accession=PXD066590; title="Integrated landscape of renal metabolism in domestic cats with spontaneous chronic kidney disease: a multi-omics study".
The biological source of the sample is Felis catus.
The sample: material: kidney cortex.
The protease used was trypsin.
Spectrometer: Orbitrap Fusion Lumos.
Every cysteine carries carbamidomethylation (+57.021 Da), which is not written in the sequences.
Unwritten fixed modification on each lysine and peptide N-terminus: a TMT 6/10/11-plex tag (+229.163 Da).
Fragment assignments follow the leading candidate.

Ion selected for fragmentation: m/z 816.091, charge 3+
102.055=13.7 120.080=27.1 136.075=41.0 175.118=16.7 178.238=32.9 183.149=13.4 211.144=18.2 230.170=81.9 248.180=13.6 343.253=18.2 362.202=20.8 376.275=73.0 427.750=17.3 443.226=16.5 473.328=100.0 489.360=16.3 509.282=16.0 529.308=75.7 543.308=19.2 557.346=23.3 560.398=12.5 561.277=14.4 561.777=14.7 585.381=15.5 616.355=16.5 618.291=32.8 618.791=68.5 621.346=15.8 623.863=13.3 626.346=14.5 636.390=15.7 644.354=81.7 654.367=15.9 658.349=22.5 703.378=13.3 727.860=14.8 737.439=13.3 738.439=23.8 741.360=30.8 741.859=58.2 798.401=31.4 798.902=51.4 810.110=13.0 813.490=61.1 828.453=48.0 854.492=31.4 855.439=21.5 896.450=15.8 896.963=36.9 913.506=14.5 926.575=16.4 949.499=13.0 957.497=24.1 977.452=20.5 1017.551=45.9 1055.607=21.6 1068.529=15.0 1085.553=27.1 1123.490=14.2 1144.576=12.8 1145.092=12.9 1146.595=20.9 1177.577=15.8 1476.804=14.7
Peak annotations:
  102.06 imm E
  136.08 imm Y
  175.12 y1
  230.17 tag ion
  529.31 y5
  543.31 b4
  616.36 a5
  626.35 b5-H2O
  644.35 b5
  658.35 y6
  828.45 y8
  854.49 b7
  957.50 y9
  1017.55 b8
  1068.53 y10-NH3
  1085.55 y10
  1177.58 b9
Suggested sequence: GGAQTPLYCALQEGIEPLSGR
ID confidence: 0.99
Other candidates: none in contention
Modified residues: only the fixed ones
Calculated monoisotopic mass: 2445.2525 Da
Explained intensity: 34%
Taxon: Felis catus
Observed mass: 2445.251 Da
Stretches of unproven order: G1-Q4, P6-L7, A10-L11, G14-I15, P17-G20